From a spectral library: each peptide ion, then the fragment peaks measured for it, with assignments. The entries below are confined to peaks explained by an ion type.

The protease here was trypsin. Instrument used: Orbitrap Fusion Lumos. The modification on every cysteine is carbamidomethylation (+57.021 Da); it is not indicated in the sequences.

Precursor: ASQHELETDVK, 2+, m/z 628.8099
129.102 44 y1-H2O+
130.086 33 y1-NH3+
147.112 65 y1+
228.170 10 y2-H2O+
246.181 100 y2+
396.198 23 a4+
424.193 27 b4+
462.255 19 y4+
509.234 10 internal-HELE
525.240 16 a5+
553.235 68 b5+
591.297 11 y5+
666.318 40 b6+
704.380 33 y6+
815.407 11 y7-H2O+
833.422 45 y7+
879.389 13 b8-NH3+
970.478 92 y8+
993.424 37 b9-H2O+
1011.432 72 b9+
1081.511 26 y9-NH3+
1185.563 14 y10+
Match probability: 99%

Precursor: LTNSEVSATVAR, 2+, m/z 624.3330
175.119 19 y1+
187.143 19 a2+
215.139 13 b2+
311.171 9 b3-H2O+
446.274 8 y4+
517.307 9 y5+
604.339 100 y6+
703.407 86 y7+
832.449 39 y8+
886.418 9 b9-NH3+
919.478 69 y9+
1016.490 26 y10-NH3+
1033.529 84 y10+
1117.544 10 y11-NH3+
Match probability: 99%

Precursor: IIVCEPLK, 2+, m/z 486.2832
102.055 1 immonium E
129.102 10 y1-H2O+
130.086 3 y1-NH3+
147.113 10 y1+
183.149 4 internal-PL-CO
199.181 47 a2+
211.144 4 internal-PL
227.103 2 internal-EP
227.175 16 b2+
260.107 3 internal-VC
260.197 8 y2+
290.081 4 internal-CE
339.240 3 y3-H2O+
357.250 49 y3+
387.134 2 internal-CEP
389.149 5 internal-VCE
468.281 10 y4-H2O+
629.294 2 y5-NH3+
646.323 27 y5+
745.391 100 y6+
858.473 30 y7+
Match probability: 98%